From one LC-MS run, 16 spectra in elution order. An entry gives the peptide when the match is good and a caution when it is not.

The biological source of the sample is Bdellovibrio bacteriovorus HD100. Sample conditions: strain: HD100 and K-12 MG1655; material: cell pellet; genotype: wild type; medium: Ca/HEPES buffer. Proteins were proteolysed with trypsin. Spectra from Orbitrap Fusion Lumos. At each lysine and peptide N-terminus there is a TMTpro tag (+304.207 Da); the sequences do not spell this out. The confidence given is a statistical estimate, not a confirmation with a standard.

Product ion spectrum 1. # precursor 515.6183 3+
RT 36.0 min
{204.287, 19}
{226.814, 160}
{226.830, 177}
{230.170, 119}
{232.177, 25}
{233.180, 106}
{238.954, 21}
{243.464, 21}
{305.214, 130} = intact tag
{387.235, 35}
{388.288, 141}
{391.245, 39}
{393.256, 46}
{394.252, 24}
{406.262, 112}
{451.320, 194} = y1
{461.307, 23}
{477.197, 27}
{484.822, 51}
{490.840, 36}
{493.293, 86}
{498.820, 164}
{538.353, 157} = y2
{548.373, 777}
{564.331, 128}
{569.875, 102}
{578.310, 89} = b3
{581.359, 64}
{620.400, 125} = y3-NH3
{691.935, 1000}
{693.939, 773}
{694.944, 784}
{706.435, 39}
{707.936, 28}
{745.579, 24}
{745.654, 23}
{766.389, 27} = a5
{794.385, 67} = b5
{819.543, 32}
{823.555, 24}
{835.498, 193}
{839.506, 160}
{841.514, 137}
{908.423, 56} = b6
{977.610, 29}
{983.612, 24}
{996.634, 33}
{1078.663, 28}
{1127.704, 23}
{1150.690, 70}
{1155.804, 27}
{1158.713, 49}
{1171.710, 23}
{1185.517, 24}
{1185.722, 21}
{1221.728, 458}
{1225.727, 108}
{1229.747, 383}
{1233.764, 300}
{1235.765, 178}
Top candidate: ASDSENVSK, probability 90%
Formula: C52[13C]14H111N13[15N]4O24; Precursor error: -0.5 ppm; Bonds covered: 5 of 8; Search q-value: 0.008; Protein's organism: Bdellovibrio bacteriovorus; Precursor neutral mass: 1543.833 Da

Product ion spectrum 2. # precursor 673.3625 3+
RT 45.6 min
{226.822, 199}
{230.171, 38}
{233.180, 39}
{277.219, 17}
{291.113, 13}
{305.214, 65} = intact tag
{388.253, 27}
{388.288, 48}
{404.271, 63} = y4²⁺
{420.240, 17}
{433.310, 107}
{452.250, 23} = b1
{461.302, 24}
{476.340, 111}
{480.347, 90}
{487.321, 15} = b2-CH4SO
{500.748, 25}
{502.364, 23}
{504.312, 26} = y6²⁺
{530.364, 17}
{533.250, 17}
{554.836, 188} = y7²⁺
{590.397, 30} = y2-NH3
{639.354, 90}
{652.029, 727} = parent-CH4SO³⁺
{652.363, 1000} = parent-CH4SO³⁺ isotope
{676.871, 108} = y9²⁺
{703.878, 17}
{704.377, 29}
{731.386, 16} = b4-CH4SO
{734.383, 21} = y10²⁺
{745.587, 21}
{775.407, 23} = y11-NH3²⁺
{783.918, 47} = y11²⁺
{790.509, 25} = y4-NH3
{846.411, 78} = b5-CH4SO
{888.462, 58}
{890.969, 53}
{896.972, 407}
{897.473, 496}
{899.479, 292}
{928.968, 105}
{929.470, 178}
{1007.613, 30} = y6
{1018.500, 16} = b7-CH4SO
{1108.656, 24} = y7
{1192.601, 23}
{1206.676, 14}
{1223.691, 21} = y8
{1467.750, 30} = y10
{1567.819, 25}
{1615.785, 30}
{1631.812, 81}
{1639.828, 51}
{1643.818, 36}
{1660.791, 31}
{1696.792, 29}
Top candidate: M(ox)VDEDTAESIKR, probability 90%
Formula: C72[13C]14H146N18[15N]4O30S; Precursor error: +0.5 ppm; Bonds covered: 7 of 11; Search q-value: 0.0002; Protein's organism: Bdellovibrio bacteriovorus; Precursor neutral mass: 2017.066 Da

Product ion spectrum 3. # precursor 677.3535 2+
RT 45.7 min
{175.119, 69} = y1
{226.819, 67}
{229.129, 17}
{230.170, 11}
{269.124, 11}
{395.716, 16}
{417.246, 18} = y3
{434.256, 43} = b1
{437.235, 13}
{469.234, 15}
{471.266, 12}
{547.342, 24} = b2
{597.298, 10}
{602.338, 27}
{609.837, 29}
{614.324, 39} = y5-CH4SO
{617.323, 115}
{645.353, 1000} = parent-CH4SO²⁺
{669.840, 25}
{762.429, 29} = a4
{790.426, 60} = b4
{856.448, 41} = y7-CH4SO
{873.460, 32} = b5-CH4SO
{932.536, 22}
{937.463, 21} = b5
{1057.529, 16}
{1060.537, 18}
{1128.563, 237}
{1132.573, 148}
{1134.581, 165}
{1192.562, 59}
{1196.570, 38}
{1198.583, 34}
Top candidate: ELENM(ox)IER, probability 90%
Formula: C50[13C]7H97N13[15N]2O20S; Precursor error: -0.4 ppm; Bonds covered: 5 of 7; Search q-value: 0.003; Protein's organism: Bdellovibrio bacteriovorus; Precursor neutral mass: 1352.692 Da

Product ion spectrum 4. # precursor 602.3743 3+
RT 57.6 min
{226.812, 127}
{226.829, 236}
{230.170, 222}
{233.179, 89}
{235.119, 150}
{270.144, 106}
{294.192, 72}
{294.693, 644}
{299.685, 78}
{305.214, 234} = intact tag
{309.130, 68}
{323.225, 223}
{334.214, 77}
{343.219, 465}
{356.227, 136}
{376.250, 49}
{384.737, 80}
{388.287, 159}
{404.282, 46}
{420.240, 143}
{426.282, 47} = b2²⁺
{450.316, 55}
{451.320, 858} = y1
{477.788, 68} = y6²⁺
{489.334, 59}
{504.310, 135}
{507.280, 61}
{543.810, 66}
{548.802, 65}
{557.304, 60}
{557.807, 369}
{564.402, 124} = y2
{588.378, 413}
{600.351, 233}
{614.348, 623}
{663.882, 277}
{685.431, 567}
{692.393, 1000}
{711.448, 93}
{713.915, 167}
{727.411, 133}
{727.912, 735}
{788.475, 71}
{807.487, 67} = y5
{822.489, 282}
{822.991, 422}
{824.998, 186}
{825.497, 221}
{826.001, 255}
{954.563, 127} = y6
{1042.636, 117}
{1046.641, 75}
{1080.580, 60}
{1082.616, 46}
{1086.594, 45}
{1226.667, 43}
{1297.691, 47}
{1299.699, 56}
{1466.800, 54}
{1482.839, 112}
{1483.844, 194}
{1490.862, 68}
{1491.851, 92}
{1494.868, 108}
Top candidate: KNFGADLK, probability 90%
Formula: C64[13C]21H140N14[15N]6O21; Precursor error: -1.0 ppm; Bonds covered: 4 of 7; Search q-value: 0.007; Protein's organism: Bdellovibrio bacteriovorus; Precursor neutral mass: 1804.101 Da

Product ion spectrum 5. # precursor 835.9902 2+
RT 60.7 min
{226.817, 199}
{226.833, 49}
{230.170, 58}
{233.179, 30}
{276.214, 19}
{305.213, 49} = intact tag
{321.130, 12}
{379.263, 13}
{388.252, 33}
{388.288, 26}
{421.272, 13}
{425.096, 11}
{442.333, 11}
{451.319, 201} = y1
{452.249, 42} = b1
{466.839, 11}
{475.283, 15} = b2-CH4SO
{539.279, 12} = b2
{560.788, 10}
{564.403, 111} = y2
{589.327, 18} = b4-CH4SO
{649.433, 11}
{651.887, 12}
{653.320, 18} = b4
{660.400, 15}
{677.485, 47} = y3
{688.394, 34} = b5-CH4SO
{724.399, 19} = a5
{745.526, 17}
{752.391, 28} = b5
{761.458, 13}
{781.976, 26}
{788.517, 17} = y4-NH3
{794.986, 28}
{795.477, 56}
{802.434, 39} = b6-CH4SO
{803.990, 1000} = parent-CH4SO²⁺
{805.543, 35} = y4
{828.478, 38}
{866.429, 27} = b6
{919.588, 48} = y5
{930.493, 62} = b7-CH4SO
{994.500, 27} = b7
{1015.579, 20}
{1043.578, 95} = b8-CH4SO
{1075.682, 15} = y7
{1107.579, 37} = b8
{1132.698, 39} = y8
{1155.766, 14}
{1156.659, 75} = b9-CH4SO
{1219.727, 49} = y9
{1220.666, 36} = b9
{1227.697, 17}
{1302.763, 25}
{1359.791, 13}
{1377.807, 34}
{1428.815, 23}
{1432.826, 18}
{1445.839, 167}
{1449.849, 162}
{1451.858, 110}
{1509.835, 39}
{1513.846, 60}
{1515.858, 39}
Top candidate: M(ox)SGGVNQLLK, probability 99%
Formula: C60[13C]14H129N15[15N]4O21S; Precursor error: -1.4 ppm; Bonds covered: 9 of 9; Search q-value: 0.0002; Protein's organism: Bdellovibrio bacteriovorus; Precursor neutral mass: 1669.966 Da

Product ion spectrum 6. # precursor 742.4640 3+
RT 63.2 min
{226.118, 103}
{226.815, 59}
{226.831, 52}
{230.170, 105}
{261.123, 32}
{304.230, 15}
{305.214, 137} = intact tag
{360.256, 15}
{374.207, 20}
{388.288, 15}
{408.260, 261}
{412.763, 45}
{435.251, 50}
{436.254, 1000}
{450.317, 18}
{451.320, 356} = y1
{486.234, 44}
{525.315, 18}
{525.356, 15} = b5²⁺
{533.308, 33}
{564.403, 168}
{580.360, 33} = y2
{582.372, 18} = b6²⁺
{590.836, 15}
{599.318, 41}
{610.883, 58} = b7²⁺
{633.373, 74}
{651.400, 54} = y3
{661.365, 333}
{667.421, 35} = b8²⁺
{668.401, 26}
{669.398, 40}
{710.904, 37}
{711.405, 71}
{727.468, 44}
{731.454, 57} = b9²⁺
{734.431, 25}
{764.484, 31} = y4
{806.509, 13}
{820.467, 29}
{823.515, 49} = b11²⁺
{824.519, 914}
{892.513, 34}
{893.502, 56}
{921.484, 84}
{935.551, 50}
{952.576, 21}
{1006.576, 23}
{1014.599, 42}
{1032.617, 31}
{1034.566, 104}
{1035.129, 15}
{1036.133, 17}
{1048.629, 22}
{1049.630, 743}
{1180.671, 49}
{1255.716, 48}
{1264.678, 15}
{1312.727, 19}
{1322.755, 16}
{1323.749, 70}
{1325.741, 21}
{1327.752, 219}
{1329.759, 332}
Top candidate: KGAALNGIQIAEK, probability 90%
Formula: C81[13C]21H176N20[15N]6O27; Precursor error: -1.0 ppm; Bonds covered: 8 of 12; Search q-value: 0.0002; Protein's organism: Bdellovibrio bacteriovorus; Precursor neutral mass: 2224.370 Da
Likely co-fragmented peptide: MPQPYIK [z=2] - b2 533.31, y2 564.40, b3 661.37, y3 727.47, y4 824.52, b5 921.48, y5 952.58, b6 1034.57, y6 1049.63

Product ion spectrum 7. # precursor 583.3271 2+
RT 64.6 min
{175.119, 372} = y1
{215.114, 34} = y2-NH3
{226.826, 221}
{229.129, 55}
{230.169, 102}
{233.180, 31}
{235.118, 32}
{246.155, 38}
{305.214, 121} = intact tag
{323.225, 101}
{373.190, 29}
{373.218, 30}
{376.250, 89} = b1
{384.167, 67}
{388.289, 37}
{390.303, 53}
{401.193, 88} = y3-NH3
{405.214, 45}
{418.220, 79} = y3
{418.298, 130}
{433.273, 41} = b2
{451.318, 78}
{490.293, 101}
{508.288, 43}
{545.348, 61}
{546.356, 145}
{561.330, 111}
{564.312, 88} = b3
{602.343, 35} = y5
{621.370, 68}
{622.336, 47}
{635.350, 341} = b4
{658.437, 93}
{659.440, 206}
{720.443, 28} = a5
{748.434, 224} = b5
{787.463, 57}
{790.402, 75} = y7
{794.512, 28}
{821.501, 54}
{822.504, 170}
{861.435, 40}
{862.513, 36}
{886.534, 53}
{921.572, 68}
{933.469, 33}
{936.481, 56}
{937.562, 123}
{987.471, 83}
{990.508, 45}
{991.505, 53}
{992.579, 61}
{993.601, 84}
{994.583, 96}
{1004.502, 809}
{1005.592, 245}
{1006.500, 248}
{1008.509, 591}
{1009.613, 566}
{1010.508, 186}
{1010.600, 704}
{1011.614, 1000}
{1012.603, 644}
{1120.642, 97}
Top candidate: AGMAIWGR, probability 90%
Formula: C46[13C]7H85N13[15N]2O12S; Precursor error: -0.2 ppm; Bonds covered: 6 of 7; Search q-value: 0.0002; Protein's organism: Bdellovibrio bacteriovorus; Precursor neutral mass: 1164.640 Da
Likely co-fragmented peptide: IQLYVAR [z=2] - y2 246.16, y4 508.29, b2 546.36, y5 621.37, b3 659.44, b4 822.50, b5 921.57

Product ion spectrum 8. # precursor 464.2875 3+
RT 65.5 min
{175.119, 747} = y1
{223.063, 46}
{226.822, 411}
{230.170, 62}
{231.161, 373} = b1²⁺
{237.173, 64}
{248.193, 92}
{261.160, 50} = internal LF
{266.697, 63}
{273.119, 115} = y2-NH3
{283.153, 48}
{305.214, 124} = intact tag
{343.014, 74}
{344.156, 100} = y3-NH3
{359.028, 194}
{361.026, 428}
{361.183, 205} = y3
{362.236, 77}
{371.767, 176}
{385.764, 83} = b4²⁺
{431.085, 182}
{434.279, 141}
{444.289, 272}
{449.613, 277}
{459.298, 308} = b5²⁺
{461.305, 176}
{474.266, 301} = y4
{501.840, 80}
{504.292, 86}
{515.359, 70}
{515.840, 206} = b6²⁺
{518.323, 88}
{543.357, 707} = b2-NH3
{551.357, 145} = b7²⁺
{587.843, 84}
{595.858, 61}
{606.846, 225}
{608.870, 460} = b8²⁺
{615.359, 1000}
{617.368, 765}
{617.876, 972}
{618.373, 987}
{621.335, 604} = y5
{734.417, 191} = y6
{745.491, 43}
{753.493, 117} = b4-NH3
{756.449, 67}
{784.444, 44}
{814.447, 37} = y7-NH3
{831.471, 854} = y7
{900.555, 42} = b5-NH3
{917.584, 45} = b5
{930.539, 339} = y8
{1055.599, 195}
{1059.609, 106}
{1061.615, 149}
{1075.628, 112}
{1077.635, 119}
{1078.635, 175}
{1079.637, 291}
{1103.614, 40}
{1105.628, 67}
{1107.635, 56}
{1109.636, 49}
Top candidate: RVPLFLADR, probability 99%
Formula: C58[13C]7H108N16[15N]2O15; Precursor error: -0.7 ppm; Bonds covered: 8 of 8; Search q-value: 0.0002; Protein's organism: Bdellovibrio bacteriovorus; Precursor neutral mass: 1389.841 Da

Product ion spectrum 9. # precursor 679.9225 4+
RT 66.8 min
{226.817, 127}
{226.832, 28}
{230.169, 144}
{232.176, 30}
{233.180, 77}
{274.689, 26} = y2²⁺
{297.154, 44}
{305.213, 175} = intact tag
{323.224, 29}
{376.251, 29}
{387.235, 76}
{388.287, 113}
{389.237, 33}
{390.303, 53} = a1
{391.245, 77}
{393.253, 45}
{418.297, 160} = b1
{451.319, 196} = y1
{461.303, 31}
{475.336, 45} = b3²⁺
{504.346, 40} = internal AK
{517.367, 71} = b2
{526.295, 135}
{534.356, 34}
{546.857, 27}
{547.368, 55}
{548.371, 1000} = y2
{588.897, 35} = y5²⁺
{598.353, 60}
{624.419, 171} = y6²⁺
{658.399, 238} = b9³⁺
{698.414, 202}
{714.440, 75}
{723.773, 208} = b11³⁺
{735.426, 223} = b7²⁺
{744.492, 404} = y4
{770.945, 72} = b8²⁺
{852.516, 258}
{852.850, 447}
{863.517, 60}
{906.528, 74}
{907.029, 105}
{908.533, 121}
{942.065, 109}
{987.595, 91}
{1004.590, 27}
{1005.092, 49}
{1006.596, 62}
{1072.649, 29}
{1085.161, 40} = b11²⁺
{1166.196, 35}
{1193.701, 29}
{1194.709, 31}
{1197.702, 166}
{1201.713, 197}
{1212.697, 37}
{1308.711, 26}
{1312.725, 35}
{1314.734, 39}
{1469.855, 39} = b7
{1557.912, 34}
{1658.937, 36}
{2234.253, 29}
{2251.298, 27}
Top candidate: IVKFEEDAKPVPK, probability 99%
Formula: C102[13C]28H214N20[15N]8O32; Precursor error: -2.7 ppm; Bonds covered: 8 of 12; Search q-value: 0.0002; Protein's organism: Bdellovibrio bacteriovorus; Precursor neutral mass: 2715.661 Da

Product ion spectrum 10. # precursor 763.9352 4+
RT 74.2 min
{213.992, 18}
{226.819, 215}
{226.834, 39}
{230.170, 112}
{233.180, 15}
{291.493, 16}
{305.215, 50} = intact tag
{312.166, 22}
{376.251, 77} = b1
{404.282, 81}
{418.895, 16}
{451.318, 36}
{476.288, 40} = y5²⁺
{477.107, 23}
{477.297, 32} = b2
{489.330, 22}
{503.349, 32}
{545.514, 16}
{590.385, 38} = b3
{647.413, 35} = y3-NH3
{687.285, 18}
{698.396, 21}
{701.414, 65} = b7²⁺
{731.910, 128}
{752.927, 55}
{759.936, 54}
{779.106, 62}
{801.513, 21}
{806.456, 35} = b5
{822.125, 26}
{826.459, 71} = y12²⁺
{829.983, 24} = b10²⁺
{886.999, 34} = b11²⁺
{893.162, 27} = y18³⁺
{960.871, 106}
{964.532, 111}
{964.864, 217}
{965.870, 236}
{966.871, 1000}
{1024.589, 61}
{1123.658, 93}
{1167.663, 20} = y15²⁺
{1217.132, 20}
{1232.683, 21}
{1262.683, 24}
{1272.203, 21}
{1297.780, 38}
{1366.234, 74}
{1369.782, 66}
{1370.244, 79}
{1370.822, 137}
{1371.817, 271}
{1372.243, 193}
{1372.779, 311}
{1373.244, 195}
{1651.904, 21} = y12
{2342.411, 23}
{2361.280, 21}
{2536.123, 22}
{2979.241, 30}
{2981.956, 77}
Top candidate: ATIESYKGSINSLETWGKR, probability 90%
Formula: C118[13C]21H225N29[15N]6O40; Precursor error: -1.9 ppm; Bonds covered: 9 of 18; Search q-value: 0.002; Protein's organism: Bdellovibrio bacteriovorus; Precursor neutral mass: 3051.712 Da

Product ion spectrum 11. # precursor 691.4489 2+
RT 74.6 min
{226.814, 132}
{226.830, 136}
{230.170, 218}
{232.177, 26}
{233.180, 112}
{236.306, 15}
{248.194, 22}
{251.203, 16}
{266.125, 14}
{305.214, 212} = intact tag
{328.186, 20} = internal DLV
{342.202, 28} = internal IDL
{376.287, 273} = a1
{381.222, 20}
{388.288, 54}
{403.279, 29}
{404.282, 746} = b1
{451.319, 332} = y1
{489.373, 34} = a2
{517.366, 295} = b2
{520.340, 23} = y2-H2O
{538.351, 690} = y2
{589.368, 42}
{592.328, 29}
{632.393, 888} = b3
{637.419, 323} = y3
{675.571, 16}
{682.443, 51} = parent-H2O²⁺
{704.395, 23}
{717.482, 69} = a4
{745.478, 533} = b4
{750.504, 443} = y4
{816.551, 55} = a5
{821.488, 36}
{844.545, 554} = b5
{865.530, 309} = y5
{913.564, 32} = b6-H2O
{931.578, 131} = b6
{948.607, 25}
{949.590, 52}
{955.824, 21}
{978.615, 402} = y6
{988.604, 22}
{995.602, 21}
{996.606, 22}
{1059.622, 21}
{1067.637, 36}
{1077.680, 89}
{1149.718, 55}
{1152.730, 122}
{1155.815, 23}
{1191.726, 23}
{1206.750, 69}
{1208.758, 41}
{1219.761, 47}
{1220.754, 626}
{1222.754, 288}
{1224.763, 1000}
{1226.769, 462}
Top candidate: VIDLVSK, probability 80%; alternatively VIDIVSK, probability 20%
The I/L forms fit the peaks equally well.
Precursor neutral mass: 1380.883 Da

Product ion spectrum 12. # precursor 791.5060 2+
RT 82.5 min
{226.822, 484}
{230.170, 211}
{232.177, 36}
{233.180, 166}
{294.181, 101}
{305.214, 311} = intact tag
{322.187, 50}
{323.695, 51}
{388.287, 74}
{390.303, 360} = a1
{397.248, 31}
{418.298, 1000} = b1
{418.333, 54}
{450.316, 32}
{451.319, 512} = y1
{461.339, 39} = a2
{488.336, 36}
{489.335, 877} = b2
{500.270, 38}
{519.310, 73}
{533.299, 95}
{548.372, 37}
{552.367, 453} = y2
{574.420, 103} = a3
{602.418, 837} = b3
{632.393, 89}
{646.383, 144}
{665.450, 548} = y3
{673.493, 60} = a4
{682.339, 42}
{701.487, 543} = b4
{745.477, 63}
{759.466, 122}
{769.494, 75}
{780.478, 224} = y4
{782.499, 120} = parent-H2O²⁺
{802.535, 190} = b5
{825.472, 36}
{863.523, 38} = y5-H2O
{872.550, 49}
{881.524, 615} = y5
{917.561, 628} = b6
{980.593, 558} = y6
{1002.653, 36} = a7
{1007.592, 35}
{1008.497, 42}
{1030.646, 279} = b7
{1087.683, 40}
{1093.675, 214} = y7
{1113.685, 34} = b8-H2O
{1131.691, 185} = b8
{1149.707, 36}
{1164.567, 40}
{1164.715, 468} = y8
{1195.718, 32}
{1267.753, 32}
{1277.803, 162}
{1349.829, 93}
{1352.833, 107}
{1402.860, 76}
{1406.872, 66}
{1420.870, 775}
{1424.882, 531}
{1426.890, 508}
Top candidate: IAIVTDLTK, probability 99%
Formula: C60[13C]14H130N12[15N]4O20; Precursor error: -1.5 ppm; Bonds covered: 8 of 8; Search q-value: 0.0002; Protein's organism: Bdellovibrio bacteriovorus; Precursor neutral mass: 1580.997 Da

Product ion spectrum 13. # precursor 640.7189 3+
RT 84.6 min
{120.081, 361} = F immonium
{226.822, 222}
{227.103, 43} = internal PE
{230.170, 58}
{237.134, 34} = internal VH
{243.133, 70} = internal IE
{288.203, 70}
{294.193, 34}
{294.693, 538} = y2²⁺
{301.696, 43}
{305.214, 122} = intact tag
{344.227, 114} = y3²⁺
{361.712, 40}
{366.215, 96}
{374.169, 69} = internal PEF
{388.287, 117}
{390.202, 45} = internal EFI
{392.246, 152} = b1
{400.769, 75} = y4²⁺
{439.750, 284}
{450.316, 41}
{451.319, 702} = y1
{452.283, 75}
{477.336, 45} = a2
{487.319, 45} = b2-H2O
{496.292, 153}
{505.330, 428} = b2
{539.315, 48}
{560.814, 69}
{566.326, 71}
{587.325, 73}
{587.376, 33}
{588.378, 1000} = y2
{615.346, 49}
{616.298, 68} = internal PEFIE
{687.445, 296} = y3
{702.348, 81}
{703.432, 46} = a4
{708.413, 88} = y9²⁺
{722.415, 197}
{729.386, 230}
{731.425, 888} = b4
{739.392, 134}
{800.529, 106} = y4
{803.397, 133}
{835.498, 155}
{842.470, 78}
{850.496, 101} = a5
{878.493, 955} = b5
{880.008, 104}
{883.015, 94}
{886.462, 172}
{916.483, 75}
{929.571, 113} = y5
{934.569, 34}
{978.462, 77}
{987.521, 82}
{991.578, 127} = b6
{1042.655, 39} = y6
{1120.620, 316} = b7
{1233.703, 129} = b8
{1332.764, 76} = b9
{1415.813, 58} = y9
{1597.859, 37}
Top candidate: SLPEFIELVHK, probability 99%
Formula: C78[13C]14H148N16[15N]4O23; Precursor error: -1.5 ppm; Bonds covered: 9 of 10; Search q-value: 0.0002; Protein's organism: Bdellovibrio bacteriovorus; Precursor neutral mass: 1919.135 Da
Likely co-fragmented peptide: FNVGLVAITDVQNAR [z=3] - b2 566.33, y5 587.33, y6 702.35, b4 722.42, y7 803.40, b5 835.50, y8 916.48, b6 934.57, y9 987.52

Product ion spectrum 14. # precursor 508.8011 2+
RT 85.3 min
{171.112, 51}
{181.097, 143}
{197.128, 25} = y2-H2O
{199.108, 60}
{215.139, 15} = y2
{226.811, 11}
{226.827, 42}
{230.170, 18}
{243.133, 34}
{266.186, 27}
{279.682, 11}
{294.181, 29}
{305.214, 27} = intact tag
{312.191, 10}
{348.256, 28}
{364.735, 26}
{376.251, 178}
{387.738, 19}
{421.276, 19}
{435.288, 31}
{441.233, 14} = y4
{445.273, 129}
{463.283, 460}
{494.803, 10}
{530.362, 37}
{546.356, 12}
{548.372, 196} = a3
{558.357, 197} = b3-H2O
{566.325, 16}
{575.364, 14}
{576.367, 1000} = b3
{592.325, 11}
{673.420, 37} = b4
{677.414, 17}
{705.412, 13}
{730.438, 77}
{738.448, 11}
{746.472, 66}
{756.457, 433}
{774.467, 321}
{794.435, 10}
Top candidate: SLAPEVP, probability 65%
Precursor neutral mass: 1015.588 Da

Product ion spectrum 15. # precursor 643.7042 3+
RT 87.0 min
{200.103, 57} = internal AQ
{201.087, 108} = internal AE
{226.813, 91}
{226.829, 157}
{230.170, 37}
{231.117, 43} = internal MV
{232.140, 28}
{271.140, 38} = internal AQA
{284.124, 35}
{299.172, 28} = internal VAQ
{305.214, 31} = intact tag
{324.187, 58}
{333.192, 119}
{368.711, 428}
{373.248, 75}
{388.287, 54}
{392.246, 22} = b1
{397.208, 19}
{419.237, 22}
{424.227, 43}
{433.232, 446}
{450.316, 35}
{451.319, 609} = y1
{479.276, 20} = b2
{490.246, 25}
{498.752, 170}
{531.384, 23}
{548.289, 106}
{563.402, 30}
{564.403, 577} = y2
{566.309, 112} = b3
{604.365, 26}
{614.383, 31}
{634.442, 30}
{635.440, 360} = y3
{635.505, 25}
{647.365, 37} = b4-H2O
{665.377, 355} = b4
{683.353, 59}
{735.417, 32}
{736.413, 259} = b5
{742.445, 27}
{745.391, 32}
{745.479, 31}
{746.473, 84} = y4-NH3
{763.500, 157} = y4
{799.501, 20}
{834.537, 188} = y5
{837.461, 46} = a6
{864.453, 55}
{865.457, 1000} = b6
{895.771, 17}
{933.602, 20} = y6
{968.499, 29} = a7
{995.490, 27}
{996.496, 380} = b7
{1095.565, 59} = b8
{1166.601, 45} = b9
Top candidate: SSSVAEMVAQALK, probability 99%
Formula: C71[13C]14H147N17[15N]4O26S; Precursor error: +0.5 ppm; Bonds covered: 12 of 12; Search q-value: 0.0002; Protein's organism: Bdellovibrio bacteriovorus; Precursor neutral mass: 1928.091 Da

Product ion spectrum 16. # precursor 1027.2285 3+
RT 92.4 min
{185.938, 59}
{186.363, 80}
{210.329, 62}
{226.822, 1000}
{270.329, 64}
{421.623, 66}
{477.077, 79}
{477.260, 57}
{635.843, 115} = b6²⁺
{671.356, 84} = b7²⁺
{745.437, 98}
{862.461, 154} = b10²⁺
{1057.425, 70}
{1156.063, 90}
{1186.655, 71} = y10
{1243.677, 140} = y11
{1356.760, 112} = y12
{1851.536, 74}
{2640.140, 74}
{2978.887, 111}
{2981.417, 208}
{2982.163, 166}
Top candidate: KDESSDAPWVLGDLFANPLLQR, probability 60%
Precursor neutral mass: 3078.664 Da